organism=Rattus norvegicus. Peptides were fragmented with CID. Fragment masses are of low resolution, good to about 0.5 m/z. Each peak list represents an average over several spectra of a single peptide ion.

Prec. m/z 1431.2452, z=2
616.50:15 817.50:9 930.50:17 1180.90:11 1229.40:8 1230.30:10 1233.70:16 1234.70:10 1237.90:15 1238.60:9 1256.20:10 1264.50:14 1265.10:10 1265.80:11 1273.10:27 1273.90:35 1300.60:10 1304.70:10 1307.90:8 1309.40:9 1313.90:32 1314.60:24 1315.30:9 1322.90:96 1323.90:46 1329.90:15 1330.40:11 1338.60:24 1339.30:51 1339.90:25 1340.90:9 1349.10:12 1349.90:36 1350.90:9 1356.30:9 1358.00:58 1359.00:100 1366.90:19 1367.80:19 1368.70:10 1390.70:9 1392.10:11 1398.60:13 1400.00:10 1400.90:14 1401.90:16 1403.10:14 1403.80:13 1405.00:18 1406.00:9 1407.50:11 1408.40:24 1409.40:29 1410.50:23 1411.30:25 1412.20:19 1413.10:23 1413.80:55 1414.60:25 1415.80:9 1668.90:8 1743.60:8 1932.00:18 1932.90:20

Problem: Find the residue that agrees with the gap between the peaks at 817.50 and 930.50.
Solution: Difference 113.00, in line with leucine or isoleucine (L/I) (residue mass 113.08).

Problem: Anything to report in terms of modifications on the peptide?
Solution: No, nothing to report.

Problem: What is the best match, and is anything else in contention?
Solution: GKPIHHFISTSTFSQYTVVDDIAVAK
ID confidence: secure

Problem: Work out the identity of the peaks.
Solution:
y6	616.50
b7	817.50
b8	930.50
y22^2	1233.70
y12-17	1304.70
b24^2	1322.90
y24^2	1338.60
b25^2	1358.00
y13-18	1390.70
b15	1668.90
y16	1743.60
y18	1932.00

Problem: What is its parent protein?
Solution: Alcohol dehydrogenase 1 (Adh1, P06757), residues 136 to 161.

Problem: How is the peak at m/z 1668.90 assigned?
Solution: m/z 1668.90 represents b15, namely the first 15 residues (GKPIHHFISTSTFSQ), charge 1+.